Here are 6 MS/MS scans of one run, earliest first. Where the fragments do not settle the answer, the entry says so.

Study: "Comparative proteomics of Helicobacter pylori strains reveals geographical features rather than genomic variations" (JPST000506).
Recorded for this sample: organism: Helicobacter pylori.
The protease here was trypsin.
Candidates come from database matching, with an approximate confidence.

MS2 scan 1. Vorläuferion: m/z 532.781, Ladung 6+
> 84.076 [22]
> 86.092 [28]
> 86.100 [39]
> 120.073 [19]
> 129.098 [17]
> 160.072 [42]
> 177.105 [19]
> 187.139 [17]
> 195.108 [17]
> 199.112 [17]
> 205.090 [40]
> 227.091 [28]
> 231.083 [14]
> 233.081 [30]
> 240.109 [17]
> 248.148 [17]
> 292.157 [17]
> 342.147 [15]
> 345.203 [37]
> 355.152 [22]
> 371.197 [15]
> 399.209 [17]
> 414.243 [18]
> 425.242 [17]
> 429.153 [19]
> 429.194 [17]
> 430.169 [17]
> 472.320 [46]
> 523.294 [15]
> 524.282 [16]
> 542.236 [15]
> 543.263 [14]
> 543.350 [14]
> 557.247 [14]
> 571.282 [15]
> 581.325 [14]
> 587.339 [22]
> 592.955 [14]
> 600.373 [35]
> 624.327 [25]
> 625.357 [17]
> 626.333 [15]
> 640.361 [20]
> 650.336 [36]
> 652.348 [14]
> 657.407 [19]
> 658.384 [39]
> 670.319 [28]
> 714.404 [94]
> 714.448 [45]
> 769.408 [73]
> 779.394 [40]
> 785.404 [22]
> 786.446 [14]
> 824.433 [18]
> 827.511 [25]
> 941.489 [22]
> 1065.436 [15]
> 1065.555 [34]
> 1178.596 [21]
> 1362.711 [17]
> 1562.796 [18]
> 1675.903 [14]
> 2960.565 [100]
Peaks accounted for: nothing assigned
Proposed peptide: not identified

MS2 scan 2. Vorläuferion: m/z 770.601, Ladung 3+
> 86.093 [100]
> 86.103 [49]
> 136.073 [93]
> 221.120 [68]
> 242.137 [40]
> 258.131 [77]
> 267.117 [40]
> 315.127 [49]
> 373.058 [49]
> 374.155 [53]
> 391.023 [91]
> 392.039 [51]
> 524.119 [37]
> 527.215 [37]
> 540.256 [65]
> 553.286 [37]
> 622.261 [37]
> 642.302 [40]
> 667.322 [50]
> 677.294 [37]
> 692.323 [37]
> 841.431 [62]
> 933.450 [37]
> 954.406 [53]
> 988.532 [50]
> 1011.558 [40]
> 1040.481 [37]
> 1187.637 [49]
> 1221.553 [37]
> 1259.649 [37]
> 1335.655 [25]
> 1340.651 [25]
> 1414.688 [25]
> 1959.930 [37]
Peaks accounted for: nothing assigned
Proposed peptide: unassigned

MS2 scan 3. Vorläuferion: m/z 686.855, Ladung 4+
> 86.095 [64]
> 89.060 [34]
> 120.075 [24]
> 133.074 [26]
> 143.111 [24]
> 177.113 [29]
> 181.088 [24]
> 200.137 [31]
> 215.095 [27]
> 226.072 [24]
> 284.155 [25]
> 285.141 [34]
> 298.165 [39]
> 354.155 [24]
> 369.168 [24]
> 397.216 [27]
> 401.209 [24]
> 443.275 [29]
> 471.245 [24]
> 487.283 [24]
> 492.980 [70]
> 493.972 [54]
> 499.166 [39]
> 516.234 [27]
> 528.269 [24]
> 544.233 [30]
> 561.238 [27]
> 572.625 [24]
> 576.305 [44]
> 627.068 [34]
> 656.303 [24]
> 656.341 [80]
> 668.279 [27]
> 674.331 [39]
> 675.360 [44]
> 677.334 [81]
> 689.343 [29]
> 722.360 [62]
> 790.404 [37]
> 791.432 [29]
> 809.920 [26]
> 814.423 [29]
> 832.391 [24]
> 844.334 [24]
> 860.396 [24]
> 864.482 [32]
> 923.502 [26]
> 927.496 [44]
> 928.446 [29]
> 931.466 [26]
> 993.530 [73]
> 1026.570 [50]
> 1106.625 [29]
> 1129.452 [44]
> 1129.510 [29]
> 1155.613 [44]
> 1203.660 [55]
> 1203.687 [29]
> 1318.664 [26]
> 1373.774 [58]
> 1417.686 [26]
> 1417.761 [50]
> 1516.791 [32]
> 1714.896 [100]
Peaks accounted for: y5 (576.305), y6 (677.334), y8 (927.496), y9 (1026.570), y10 (1155.613), y11 (1318.664), y13 (1516.791), y15 (1714.896), b5-NH3 (544.233), b6-H2O (656.341), L/I immonium (86.095)
Proposed peptide: EFGLNLIATAPTVVYEVHLTDNSIK (fairly high)

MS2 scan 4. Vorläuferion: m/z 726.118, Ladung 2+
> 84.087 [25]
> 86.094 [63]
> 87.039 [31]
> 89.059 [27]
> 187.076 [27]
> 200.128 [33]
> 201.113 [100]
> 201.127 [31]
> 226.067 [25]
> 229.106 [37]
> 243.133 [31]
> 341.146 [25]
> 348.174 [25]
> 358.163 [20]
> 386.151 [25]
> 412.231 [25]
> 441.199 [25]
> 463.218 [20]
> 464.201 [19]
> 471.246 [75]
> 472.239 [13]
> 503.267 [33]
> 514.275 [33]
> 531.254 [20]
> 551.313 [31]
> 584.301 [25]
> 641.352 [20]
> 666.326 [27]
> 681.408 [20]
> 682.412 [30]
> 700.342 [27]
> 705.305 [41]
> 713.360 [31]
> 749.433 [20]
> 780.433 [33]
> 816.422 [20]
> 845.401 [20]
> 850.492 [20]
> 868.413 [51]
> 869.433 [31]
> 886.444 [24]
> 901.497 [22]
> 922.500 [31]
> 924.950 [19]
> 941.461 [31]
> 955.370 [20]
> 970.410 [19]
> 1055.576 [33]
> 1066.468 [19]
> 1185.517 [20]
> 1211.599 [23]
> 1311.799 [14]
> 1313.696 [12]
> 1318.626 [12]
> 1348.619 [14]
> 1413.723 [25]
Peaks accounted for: nothing assigned
Proposed peptide: no confident match

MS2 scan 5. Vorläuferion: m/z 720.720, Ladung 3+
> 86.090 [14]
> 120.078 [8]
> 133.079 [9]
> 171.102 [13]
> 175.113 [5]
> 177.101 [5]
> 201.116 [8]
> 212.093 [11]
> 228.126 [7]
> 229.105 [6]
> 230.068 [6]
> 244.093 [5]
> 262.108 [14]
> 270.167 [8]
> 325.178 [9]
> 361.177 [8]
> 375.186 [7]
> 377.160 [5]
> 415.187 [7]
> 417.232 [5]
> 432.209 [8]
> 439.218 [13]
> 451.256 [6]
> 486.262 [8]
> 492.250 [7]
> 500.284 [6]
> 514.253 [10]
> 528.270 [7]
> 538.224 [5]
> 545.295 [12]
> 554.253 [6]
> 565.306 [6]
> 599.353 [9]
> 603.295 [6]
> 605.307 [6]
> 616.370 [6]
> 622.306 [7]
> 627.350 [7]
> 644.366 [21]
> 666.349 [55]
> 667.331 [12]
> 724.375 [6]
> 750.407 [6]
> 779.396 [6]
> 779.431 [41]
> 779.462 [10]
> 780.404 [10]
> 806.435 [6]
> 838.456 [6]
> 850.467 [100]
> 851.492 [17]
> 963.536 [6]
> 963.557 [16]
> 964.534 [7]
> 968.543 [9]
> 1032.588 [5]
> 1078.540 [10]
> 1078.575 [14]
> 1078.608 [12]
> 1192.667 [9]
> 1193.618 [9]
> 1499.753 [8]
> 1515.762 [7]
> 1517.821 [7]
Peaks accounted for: y3 (451.256), y4 (565.306), y5 (666.349), y6 (779.431), y7 (850.467), y8 (963.557), b6 (644.366), y13-NH3 (1499.753), y14-H2O^2+ (806.435), b5-NH3 (514.253), b6-NH3 (627.350), a6 (616.370), int. PDLNN (554.253), int. PDLNNL (667.331), F immonium (120.078)
Proposed peptide: VAVFNLPDLNNLAITNYIR (fairly high)

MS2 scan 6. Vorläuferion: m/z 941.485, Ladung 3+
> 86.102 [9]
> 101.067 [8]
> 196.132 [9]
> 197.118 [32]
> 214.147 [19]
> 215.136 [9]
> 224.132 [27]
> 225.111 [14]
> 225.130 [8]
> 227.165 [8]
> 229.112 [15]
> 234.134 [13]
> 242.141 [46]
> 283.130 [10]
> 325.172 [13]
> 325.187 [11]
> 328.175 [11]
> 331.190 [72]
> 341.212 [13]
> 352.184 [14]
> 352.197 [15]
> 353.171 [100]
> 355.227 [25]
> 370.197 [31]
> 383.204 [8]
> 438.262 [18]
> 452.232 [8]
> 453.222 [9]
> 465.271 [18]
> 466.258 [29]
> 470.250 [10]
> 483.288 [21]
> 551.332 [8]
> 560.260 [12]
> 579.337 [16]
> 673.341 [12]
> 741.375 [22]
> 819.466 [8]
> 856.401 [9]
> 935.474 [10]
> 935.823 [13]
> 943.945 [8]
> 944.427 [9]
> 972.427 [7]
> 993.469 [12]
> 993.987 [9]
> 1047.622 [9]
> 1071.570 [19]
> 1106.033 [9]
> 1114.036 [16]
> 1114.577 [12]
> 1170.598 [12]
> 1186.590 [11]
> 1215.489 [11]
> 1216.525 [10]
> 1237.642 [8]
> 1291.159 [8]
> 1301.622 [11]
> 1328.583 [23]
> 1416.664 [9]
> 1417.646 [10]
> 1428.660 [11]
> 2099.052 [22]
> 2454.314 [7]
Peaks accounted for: y3 (331.190), y5 (560.260), y6 (673.341), y9 (1071.570), y10 (1186.590), y11 (1301.622), y12 (1416.664), y16^2+ (943.945), y17^2+ (993.469), y18 (2099.052), y19^2+ (1114.036), y20^2+ (1170.598), y22^2+ (1291.159), b4 (483.288), y6-H2O^2+ (328.175), b3-H2O (352.197), b4-H2O (465.271), b4-NH3 (466.258), b5-NH3 (579.337), b9-H2O (1047.622), b21-H2O^2+ (1237.642), precursor-H2O^3+ (935.474), precursor-NH3^3+ (935.823)
Proposed peptide: QLQLIQLVEVLEDDDERLINDPSK (high)